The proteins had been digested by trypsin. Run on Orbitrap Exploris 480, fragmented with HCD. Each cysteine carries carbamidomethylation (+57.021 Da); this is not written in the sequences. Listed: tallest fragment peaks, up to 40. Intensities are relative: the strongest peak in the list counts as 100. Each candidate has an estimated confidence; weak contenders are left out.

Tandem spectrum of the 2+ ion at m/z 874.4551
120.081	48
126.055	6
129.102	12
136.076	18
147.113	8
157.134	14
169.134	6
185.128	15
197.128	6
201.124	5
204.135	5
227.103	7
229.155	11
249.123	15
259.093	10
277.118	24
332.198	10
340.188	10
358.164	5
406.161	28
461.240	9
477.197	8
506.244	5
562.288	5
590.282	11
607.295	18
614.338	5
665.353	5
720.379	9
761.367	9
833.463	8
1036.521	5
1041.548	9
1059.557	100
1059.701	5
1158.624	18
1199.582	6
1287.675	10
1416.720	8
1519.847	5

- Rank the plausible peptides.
  ALFEEVPELLTETEK (confident, 99%)

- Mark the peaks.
  120.081: imm(F)
129.102: y(1)-H2O
147.113: y(1)
157.134: a(2)
169.134: internal-VP-CO
185.128: b(2)
197.128: internal-VP
227.103: internal-PE
249.123: internal-FE-CO
259.093: internal-EE
277.118: internal-FE
332.198: b(3)
340.188: internal-PEL
358.164: internal-EEV
406.161: internal-FEE
461.240: b(4)
506.244: y(4)
562.288: a(5)
590.282: b(5)
607.295: y(5)
720.379: y(6)
833.463: y(7)
1041.548: y(9)-H2O
1059.557: y(9)
1158.624: y(10)
1287.675: y(11)
1416.720: y(12)

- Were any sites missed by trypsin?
  There are none.